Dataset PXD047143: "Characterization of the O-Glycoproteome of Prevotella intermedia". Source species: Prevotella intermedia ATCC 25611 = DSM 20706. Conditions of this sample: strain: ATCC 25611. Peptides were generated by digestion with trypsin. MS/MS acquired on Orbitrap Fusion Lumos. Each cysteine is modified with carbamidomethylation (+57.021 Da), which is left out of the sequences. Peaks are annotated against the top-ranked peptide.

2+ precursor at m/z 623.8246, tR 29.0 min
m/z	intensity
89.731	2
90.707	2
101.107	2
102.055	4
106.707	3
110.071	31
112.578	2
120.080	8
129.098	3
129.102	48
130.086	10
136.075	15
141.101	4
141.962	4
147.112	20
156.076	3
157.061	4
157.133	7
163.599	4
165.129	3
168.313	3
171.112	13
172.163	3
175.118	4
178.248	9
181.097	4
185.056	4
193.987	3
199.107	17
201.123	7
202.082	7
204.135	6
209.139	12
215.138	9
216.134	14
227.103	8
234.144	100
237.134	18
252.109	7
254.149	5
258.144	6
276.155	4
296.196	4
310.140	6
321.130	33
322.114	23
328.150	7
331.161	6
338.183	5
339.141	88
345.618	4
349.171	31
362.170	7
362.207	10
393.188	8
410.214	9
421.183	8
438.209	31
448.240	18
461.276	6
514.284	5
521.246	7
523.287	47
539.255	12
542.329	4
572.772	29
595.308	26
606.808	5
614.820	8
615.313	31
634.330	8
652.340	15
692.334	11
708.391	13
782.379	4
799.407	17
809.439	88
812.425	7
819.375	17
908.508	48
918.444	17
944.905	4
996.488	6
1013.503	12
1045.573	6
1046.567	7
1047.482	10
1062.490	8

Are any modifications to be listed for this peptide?
No reportable modification.

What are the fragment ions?
imm. K 101.107 | imm. H 110.071 | imm. F 120.080 | y1-H2O 129.102 | y1-NH3 130.086 | y1 147.112 | b2-NH3 185.056 | internal VT 201.123 | b2 202.082 | internal HV-CO 209.139 | internal TL 215.138 | y2-H2O 216.134 | y2 234.144 | internal HV 237.134 | internal NH 252.109 | b3-H2O 321.130 | b3-NH3 322.114 | y3-H2O 331.161 | internal HVT 338.183 | b3 339.141 | y3 349.171 | internal FVD 362.170 | internal TLF 362.207 | a4 410.214 | b4-NH3 421.183 | b4 438.209 | y4 448.240 | internal VTLF 461.276 | y9-H2O++ 514.284 | b5-H2O 521.246 | y9++ 523.287 | b5 539.255 | y5 595.308 | precursor-H2O++ 614.820 | precursor-NH3++ 615.313 | b6-H2O 634.330 | b6 652.340 | y6 708.391 | b7-NH3 782.379 | b7 799.407 | y7 809.439 | y8 908.508 | b9 1013.503 | y9 1045.573 | y9 M+1 1046.567

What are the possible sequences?
1. SNHVTLFVDSK [very high]
Probably mixed in: TPEVDDEALEK (2+, m/z 623.29): b2 199.107 | y2 276.155 | b3 328.150 | y7 819.375 | y8 918.444 | y9 1047.482